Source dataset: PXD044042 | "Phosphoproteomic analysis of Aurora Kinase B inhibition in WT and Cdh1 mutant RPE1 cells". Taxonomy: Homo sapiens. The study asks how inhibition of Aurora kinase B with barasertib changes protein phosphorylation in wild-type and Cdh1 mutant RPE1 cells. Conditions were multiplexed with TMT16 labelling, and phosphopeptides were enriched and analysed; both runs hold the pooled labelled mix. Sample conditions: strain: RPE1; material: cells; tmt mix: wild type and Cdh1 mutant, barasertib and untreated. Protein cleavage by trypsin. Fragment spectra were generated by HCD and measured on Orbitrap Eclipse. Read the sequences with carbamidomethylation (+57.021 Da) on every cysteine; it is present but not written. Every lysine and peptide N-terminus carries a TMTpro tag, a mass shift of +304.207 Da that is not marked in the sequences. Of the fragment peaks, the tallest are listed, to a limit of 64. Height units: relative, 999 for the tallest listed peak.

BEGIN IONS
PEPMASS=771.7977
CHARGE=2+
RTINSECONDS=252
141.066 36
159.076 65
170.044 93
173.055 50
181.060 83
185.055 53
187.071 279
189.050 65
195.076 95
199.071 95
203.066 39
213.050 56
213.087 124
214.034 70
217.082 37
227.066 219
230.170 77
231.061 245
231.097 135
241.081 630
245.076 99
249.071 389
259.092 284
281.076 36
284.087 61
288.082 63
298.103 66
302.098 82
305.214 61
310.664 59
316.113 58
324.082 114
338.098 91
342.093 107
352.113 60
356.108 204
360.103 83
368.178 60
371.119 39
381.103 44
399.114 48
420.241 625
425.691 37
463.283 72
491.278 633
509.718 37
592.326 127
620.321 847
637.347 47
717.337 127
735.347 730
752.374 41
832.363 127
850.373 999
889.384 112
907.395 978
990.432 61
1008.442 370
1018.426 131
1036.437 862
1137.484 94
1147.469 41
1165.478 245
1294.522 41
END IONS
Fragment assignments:
159.076 → GE-CO internal
173.055 → DG internal
187.071 → GE internal
217.082 → ED-CO internal
227.066 → ED-H2O internal
231.061 → y_2-H2O
231.097 → EE-CO internal
241.081 → EE-H2O internal
245.076 → ED internal
249.071 → y_2
259.092 → EE internal
284.087 → DGE-H2O internal
288.082 → DDG internal
298.103 → AED-H2O internal
302.098 → DGE internal
305.214 → intact tag
316.113 → AED internal
360.103 → y_3-H2O
420.241 → b_1
463.283 → a_2
491.278 → b_2
592.326 → a_3
620.321 → b_3
717.337 → b_4-H2O
735.347 → b_4
832.363 → b_5-H2O
850.373 → b_5
889.384 → b_6-H2O
907.395 → b_6
1008.442 → a_7
1018.426 → b_7-H2O
1036.437 → b_7
1137.484 → a_8
1147.469 → b_8-H2O
1165.478 → b_8
1294.522 → b_9
Ranked matches:
1. DAEDDGEEEDD (confident, 99%)
Mods: only the fixed ones
Molecular formula: C53[13C]7H88N12[15N]2O33
Theoretical neutral mass: 1541.5814 Da
Explained intensity: 84%
Bonds covered: 9 of 10
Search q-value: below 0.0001
Source protein: Acidic leucine-rich nuclear phosphoprotein 32 family member E (ANP32E, Q9BTT0)
Location: 258-268
Organism: Homo sapiens
Measured neutral mass: 1541.581 Da